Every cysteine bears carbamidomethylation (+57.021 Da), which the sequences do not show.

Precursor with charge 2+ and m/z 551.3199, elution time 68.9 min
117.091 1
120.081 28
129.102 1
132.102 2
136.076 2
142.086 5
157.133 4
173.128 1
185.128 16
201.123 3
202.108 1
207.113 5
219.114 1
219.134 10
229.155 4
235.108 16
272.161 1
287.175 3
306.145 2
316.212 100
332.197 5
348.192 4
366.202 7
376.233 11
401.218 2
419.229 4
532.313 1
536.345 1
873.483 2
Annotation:
- 132.102: y1
- 229.155: y2
- 536.345: y5
- 873.483: b8
- 201.123: a2
Proposed peptides:
* LDISHPPLPL (low)

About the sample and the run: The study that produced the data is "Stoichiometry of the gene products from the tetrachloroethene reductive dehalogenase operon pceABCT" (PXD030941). Digest: trypsin. Mass spectrometer used: Orbitrap Exploris 480.